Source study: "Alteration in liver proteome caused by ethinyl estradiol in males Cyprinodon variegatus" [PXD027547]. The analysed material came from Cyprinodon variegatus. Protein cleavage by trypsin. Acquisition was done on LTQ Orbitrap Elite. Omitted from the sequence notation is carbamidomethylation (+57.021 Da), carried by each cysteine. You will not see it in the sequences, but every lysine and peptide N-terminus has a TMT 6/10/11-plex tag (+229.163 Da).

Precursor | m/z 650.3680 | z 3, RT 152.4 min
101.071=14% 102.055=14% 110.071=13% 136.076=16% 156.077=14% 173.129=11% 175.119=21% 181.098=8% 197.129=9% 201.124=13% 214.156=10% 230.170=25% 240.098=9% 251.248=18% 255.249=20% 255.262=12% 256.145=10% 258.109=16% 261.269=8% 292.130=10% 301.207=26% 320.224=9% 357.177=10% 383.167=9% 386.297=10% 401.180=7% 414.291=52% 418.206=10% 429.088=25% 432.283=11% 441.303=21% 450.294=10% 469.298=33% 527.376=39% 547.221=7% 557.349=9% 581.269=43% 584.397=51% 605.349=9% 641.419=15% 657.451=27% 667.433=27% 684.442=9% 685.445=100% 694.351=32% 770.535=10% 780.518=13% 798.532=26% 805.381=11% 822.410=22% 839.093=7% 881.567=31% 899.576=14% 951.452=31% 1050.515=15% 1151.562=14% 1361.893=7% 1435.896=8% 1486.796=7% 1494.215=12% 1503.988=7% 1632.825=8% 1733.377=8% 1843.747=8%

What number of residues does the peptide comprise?
Residues: 15.

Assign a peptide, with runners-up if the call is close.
{"AILGTLTVEQIYQDR": "99%"}

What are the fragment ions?
175.119 (y1) | 418.206 (y3) | 581.269 (y4) | 694.351 (y5) | 822.410 (y6) | 951.452 (y7) | 1050.515 (y8) | 1151.562 (y9) | 301.207 (b1) | 414.291 (b2) | 527.376 (b3) | 584.397 (b4) | 685.445 (b5) | 798.532 (b6) | 899.576 (b7) | 401.180 (y3-17) | 805.381 (y6-17) | 667.433 (b5-18) | 780.518 (b6-18) | 881.567 (b7-18) | 386.297 (a2) | 657.451 (a5) | 770.535 (a6) | 173.129 (TV-28 internal) | 201.124 (TV internal) | 240.098 (EQ-18 internal) | 258.109 (EQ internal) | 292.130 (YQ internal) | 357.177 (VEQ internal) | 101.071 (Q immonium) | 102.055 (E immonium) | 136.076 (Y immonium) | 230.170 (cleaved tag)

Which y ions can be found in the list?
y1, y3, y4, y5, y6, y7, y8 and y9.

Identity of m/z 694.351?
m/z 694.351 corresponds to y5, i.e. the last 5 residues (IYQDR), charge 1+.